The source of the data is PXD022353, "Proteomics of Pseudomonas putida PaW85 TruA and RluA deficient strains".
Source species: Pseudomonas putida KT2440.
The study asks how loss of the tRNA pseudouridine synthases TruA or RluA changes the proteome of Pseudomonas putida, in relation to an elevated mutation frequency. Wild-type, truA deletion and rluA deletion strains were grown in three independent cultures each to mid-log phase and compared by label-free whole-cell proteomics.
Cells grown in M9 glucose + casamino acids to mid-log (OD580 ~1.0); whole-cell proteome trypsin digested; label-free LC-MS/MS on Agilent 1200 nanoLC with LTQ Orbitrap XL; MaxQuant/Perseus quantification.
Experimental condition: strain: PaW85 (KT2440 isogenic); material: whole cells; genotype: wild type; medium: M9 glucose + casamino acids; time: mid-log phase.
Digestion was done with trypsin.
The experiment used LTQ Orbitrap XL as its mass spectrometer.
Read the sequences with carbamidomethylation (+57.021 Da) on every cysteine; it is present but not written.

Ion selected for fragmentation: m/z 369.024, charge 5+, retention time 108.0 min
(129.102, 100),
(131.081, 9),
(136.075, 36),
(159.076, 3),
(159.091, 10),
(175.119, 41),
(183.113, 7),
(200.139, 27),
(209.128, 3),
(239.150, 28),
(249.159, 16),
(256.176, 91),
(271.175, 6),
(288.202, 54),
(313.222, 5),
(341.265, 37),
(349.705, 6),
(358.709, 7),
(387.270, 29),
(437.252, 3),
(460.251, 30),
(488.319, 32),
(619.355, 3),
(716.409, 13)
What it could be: {"AKIAGFRPGKVPMTVIR": 0.99}
Modifications: none; Calculated monoisotopic mass: 1840.0869 Da; Protein: Trigger factor (tig, Q88KJ1); Location: 39-55; Protein's organism: Pseudomonas putida; Order not shown by the fragments: A1-K2, A4-V11
Assigned peaks:
175.119 → y1
288.202 → y2
387.270 → y3
488.319 → y4
619.355 → y5
716.409 → y6
358.709 → y6^2+
200.139 → b2
313.222 → b3
271.175 → y2-17
349.705 → y6-18^2+
183.113 → b2-17